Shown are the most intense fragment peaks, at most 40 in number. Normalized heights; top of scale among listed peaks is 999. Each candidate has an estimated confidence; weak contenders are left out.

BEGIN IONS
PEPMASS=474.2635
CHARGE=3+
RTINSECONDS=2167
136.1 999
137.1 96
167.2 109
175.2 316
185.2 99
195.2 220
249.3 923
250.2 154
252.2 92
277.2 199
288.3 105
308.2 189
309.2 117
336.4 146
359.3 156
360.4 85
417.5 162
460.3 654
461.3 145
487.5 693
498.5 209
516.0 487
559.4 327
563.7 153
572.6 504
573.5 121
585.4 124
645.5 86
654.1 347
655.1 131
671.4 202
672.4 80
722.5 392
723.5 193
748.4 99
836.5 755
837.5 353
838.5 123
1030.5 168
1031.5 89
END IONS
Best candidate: LYLGHNYVTAIR as its M+1 isotope
ID confidence: 90%
Close rivals: IYGNKTELLVDR (prob. 5%)
The fragments do not clearly separate these candidates.
Modifications: none | Formula: C66H102N18O17 | Monoisotopic mass: 1418.7670 Da | Residues the ladder does not order: none
Peak labels (first sequence): 136.1 immonium Y; 175.2 y1; 249.3 a2; 277.2 b2; 288.3 y2; 359.3 y3; 460.3 y4; 461.3 y4 13C; 487.5 y8^2; 516.0 y9^2; 559.4 y5; 572.6 y10^2; 654.1 y11^2; 722.5 y6; 723.5 y6 13C; 836.5 y7; 837.5 y7 13C; 1030.5 y9; 1031.5 y9 13C

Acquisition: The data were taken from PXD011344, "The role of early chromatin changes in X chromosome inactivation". Sample organism: Mus musculus. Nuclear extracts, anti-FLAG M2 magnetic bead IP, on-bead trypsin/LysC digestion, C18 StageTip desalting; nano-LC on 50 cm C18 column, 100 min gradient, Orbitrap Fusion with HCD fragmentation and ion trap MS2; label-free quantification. Sample conditions: strain: TX1072 female embryonic stem cell line or derived clone; material: embryonic stem cell nuclear extract; extract: anti-FLAG immunoprecipitation, on-bead digest. The digestion used trypsin. Peptides were fragmented with HCD and the spectra were recorded on Orbitrap Fusion. Fragment m/z values are accurate only to about 0.5.